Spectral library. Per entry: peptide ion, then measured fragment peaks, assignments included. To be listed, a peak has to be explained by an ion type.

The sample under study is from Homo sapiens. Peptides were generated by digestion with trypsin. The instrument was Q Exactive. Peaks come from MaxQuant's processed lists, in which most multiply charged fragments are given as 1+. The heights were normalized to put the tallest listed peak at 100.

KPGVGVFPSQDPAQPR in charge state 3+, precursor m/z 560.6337
    120.08; 37 = imm(F)
    129.10; 17 = internal-GV-CO
    141.10; 3 = internal-PA-CO
    155.08; 8 = internal-PG
    157.10; 5 = internal-GV
    158.09; 4 = y1-NH3
    167.08; 3 = internal-PS-H2O
    169.10; 4 = internal-PA
    172.11; 3 = internal-AQ-CO
    175.12; 16 = y1
    185.09; 5 = internal-PS
    200.10; 4 = internal-AQ
    226.16; 4 = b2
    244.09; 3 = internal-QD
    254.15; 5 = internal-PGV
    255.15; 10 = y2-NH3
    272.17; 15 = y2
    283.18; 2 = b3
    297.16; 6 = internal-PAQ
    311.17; 8 = internal-PGVG
    313.15; 2 = internal-PSQ
    382.25; 7 = b4
    400.23; 4 = y3
    410.24; 8 = internal-PGVGV
    428.18; 6 = internal-PSQD
    439.27; 2 = b5
    471.27; 11 = y4
    510.35; 4 = a6
    538.34; 15 = b6
    551.30; 3 = y5-NH3
    557.31; 8 = internal-PGVGVF
    568.32; 100 = y5
    605.32; 3 = b12++
    657.41; 7 = a7
    683.35; 9 = y6
    685.41; 26 = b7
    794.38; 3 = y7-NH3
    811.41; 4 = y7
    851.48; 3 = b9-H2O
    869.49; 3 = b9
    898.44; 6 = y8
    995.50; 2 = y9
Match probability: 99%

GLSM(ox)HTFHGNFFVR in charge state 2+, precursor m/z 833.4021
    120.08; 20 = imm(F)
    143.12; 21 = a2
    171.11; 18 = b2
    175.12; 87 = y1
    240.14; 13 = b3-H2O
    258.15; 15 = b3
    404.23; 86 = y3-NH3
    478.25; 13 = b5-CH4SO
    579.30; 10 = b6-CH4SO
    688.31; 13 = b12-NH3++
    739.39; 57 = y6
    876.46; 72 = y7
    1023.52; 90 = y8
    1124.57; 100 = y9
    1243.62; 25 = y10-H2O
    1261.63; 68 = y10
Match probability: 99%

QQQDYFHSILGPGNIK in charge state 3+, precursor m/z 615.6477
    120.08; 90 = imm(F)
    129.10; 100 = y1-H2O
    130.09; 44 = y1-NH3
    136.08; 68 = imm(Y)
    147.11; 67 = y1
    212.10; 19 = internal-GPG
    239.12; 22 = b2-H2O
    240.10; 45 = b2-NH3
    260.20; 20 = y2
    269.13; 33 = internal-PGN
    326.15; 30 = internal-GPGN
    368.16; 11 = b3-NH3
    372.17; 11 = internal-FHS
    382.21; 8 = internal-PGNI
    407.16; 8 = internal-QDY
    431.26; 11 = y4
    482.20; 23 = b4-H2O
    483.19; 8 = b4-NH3
    528.32; 46 = y5
    585.34; 91 = y6
    645.27; 30 = b5-H2O
    698.43; 44 = y7
    792.34; 41 = b6-H2O
    811.51; 10 = y8
    898.54; 36 = y9
    929.39; 24 = b7-H2O
    1016.43; 32 = b8-H2O
Match probability: 99%